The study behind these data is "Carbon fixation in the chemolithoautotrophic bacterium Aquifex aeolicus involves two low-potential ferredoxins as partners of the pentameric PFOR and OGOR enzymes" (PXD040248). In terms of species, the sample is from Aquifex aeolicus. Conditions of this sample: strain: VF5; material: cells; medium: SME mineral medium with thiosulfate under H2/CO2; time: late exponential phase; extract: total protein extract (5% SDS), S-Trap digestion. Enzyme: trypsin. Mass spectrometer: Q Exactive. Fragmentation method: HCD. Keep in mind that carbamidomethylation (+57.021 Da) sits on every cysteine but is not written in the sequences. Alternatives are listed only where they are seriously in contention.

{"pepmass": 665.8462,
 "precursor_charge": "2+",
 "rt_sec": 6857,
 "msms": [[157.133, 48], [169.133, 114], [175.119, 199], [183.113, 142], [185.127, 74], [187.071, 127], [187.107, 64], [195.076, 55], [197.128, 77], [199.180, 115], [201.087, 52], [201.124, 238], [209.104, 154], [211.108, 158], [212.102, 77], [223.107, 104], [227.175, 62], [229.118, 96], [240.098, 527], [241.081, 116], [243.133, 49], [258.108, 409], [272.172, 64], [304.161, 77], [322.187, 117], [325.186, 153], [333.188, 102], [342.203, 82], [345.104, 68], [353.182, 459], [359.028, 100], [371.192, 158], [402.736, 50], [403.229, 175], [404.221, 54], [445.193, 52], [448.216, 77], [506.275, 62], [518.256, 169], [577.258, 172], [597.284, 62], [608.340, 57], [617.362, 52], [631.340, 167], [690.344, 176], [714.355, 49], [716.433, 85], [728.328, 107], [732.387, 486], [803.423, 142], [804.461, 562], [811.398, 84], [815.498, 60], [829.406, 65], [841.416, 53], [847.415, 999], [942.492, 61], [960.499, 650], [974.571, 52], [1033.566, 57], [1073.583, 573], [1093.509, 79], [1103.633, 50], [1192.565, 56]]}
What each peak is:
* 175.119 = y1+ +R
* 304.161 = y2+ +E
* 403.229 = y3+ +V
* 518.256 = y4+ +D
* 631.340 = y5+ +L
* 732.387 = y6+ +T
* 847.415 = y7+ +D
* 960.499 = y8+ +L
* 1073.583 = y9+ +L
* 258.108 = b2+ +EQ
* 371.192 = b3+ +L
* 829.406 = y7-H2O+
* 942.492 = y8-H2O+
* 240.098 = b2-H2O+
* 241.081 = b2-NH3+
* 353.182 = b3-H2O+
* 199.180 = LL-CO internal
* 201.124 = LD-CO internal
* 227.175 = LL internal
* 229.118 = LD internal
* 342.203 = LLD internal
* 445.193 = DTLD internal
Proposed sequence: EQLLDTLDVER
Reliability: secure
Close rivals: none found
Chemical formula: C56H95N15O22 | Theoretical neutral mass: 1329.6776 Da | Share of listed intensity explained: 59% | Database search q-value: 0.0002 | Measured neutral mass: 1329.678 Da | Order taken from the database: E1-Q2